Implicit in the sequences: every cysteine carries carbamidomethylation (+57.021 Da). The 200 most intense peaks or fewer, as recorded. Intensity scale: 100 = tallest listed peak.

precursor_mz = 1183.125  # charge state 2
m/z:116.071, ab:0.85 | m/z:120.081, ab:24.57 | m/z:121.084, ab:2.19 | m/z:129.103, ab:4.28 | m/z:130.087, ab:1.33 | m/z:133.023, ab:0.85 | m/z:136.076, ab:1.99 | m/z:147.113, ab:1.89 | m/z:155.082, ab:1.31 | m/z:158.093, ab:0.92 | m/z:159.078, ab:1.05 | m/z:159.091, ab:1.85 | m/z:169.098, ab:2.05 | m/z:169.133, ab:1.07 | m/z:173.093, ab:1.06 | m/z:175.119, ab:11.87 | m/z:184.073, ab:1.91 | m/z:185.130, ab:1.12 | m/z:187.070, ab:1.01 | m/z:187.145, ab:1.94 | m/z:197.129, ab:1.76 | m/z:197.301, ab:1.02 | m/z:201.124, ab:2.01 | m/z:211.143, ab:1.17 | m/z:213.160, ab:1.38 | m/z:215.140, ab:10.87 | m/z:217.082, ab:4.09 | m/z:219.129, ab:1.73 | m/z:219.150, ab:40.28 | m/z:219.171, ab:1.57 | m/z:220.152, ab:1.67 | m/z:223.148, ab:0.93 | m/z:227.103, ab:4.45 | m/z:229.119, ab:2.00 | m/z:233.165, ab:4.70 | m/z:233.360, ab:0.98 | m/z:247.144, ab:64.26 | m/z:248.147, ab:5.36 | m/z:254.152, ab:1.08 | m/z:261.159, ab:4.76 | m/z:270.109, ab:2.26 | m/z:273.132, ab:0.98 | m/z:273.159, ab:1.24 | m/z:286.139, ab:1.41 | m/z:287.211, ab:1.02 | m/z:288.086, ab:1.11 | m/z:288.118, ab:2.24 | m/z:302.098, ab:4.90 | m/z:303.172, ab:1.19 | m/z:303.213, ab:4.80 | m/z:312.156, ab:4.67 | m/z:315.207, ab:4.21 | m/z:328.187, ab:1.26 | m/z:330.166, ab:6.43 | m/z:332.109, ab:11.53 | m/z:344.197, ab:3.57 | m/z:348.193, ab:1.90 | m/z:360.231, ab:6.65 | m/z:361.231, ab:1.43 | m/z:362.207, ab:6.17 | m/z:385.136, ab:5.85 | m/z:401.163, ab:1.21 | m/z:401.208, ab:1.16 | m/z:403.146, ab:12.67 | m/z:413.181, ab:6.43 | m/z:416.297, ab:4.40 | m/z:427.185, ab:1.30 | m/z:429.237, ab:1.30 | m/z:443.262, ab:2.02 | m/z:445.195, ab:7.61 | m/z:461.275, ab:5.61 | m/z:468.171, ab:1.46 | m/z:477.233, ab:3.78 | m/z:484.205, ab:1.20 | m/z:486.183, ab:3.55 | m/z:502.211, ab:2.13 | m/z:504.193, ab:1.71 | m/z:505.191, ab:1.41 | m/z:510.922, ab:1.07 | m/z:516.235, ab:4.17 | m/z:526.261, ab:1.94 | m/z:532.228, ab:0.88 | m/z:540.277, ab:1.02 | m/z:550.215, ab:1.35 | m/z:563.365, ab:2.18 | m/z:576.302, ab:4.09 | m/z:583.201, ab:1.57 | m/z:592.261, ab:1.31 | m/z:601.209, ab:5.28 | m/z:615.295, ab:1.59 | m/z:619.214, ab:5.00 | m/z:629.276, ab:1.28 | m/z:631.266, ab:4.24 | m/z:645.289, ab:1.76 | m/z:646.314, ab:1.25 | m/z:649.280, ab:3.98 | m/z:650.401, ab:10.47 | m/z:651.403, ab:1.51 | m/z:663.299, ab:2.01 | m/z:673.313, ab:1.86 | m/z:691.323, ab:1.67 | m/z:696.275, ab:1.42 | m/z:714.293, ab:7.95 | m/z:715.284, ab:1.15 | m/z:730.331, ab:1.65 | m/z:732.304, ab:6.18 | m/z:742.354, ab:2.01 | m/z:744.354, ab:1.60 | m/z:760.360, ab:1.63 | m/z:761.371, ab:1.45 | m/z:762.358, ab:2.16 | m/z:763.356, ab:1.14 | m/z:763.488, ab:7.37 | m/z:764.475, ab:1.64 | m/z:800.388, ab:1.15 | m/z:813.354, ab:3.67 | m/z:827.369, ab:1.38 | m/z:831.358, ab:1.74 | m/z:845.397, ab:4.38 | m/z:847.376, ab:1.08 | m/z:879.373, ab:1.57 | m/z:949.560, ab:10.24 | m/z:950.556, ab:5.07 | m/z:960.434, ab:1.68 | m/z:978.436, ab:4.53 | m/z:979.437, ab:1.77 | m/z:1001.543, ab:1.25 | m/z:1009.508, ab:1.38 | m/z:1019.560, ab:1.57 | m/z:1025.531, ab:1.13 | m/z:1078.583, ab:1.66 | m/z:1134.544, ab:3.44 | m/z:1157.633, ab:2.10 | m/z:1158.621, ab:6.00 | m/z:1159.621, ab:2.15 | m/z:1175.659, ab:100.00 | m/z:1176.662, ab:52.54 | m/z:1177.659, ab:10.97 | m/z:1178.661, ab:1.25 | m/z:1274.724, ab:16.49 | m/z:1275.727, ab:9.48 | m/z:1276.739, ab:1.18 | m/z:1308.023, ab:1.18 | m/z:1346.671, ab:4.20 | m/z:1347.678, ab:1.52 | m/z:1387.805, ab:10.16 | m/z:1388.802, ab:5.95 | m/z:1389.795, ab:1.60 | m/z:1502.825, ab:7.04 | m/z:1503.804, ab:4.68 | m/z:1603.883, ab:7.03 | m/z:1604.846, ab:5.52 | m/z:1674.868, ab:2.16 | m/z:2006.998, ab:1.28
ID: VFITDDATDLVPEWLSFIKGV (prob. 99%)
Elemental formula: C112H169N23O33 | Intensity explained: 73% | Peptide ends: one end was not made by the enzyme | Order not fixed by the main ion series: V1-F2, W14-S16, F17-V21
Assigned peaks:
y5 563.365
y8 949.560
y9 1078.583
y10 1175.659
y11 1274.724
y12 1387.805
y13 1502.825
y14 1603.883
b2 247.144
b3 360.231
b4 461.275
b5 576.302
b6 691.323
b7 762.358
b9 978.436
y10-H2O 1157.633
y10-NH3 1158.621
b4-H2O 443.262
b6-H2O 673.313
b7-H2O 744.354
b8-H2O 845.397
b9-H2O 960.434
a2 219.150
internal-AT-H2O 155.082
internal-DA-CO 159.078
internal-VP-CO 169.133
internal-AT 173.093
internal-DA 187.070
internal-IT-CO 187.145
internal-VP 197.129
internal-LS 201.124
internal-LV 213.160
internal-IT 215.140
internal-TD 217.082
internal-PE 227.103
internal-DL 229.119
internal-FI-CO 233.165
internal-FI 261.159
internal-DAT-H2O 270.109
internal-DAT 288.118
internal-DDA 302.098
internal-ITD-H2O 312.156
internal-DLV 328.187
internal-ITD 330.166
internal-TDD 332.109
internal-FIT-H2O 344.197
internal-LSF 348.193
internal-FIT 362.207
internal-TDDA 403.146
internal-PEW 413.181
internal-TDLV 429.237
internal-ITDD 445.195
internal-FITD 477.233
imm. F 120.081
imm. W 159.091
imm. F 13C 121.084
a2 13C 220.152
b2 13C 248.147
b3 13C 361.231
b7 13C 763.356
y8 13C 950.556
b9 13C 979.437
y10-NH3 13C 1159.621
y10 13C 1176.662
y10 13C2 1177.659
y10 13C3 1178.661
y11 13C 1275.727
y11 13C2 1276.739
y12 13C 1388.802
y12 13C2 1389.795

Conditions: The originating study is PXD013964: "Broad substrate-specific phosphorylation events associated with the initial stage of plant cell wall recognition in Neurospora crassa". The sample analysed here came from Neurospora crassa. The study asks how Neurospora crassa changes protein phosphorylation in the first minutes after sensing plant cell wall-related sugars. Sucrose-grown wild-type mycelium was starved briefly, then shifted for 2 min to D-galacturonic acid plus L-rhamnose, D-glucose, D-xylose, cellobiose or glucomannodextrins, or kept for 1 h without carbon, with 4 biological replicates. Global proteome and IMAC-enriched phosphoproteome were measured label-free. Peptides were generated by digestion with trypsin. MS instrument: Q Exactive.